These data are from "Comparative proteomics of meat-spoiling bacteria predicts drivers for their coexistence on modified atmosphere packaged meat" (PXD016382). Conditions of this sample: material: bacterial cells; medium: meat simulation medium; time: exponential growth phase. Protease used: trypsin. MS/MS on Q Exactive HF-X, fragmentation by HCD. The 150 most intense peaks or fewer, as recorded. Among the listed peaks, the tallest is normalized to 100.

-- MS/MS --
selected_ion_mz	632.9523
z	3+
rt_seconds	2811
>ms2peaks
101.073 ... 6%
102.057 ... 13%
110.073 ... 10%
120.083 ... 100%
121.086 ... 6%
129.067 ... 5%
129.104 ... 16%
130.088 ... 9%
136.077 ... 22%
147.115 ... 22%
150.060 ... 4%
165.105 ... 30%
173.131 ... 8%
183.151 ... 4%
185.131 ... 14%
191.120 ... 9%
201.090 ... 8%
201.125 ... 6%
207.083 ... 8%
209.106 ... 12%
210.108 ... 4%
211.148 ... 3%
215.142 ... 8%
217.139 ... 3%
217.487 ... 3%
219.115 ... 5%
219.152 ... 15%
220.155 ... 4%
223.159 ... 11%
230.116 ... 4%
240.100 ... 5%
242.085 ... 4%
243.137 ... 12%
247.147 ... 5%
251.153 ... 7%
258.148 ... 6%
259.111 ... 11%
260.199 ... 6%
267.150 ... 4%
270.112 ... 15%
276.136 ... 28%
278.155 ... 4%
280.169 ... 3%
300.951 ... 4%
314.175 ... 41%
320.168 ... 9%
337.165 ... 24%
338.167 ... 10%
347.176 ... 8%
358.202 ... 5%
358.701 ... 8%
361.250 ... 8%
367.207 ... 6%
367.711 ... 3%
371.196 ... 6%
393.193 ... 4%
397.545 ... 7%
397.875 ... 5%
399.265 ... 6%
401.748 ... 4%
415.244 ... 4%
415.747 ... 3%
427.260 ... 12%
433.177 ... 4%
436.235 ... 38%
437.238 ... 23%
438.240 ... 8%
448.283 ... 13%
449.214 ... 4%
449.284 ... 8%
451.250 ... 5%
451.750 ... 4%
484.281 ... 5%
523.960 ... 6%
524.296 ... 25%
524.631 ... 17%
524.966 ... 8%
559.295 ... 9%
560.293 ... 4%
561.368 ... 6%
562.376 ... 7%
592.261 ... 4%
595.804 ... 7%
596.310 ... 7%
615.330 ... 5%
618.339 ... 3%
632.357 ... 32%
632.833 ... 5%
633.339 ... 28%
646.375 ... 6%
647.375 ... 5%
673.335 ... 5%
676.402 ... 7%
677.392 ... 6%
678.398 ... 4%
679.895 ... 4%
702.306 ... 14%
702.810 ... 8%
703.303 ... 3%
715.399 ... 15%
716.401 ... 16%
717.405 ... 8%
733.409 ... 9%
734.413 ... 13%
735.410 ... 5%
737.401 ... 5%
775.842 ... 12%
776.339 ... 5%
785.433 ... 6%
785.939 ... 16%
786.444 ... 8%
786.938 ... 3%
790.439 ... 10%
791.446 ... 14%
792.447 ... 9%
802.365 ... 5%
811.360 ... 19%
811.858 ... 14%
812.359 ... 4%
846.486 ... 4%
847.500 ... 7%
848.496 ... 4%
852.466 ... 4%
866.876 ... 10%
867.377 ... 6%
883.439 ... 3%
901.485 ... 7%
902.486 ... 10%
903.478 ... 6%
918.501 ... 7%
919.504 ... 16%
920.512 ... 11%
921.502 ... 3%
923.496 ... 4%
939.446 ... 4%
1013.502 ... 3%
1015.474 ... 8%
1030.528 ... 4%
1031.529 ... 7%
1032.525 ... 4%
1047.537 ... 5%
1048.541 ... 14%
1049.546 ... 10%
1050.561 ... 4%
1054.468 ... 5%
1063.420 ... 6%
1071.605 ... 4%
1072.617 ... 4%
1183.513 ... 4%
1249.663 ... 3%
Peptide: FQAFGYEDHENPWEK
Posterior probability: 99%
Elemental formula: C88H113N21O27
Calculated mass: 1895.8115 Da
Precursor error: +12.4 ppm
Matched intensity: 28%
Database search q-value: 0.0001
Stretches of unproven order: F1-Q2, G5-Y6, H9-E10, P12-E14
Fragment ions:
y1	147.115
y4	559.295
y5	673.335
y7	939.446
y8	1054.468
y9	1183.513
y9^2	592.261
y11^2	702.306
y12^2	775.842
y13^2	811.360
b2	276.136
b3	347.176
y1-18	129.104
y1-17	130.088
y2-18	258.148
y13-18^2	802.365
y14-17^2	866.876
b2-17	259.111
imm Q	101.073
imm E	102.057
imm H	110.073
imm F	120.083
imm Y	136.077
imm F isotope	121.086
y11^2 isotope	702.810
y12^2 isotope	776.339
y13^2 isotope	811.858
y13^2 2nd isotope	812.359
y14-17^2 isotope	867.377
Probably mixed in: AHQVPLSLEQNDLSTLK, charge 3, m/z 631.68; its peaks: b2 209.106, y2 260.199, b3 337.165, y3 361.250, b4 436.235, y4 448.283, y5 561.368, b6 646.375, b7 733.409, y7 790.439, y8 918.501, y9 1047.537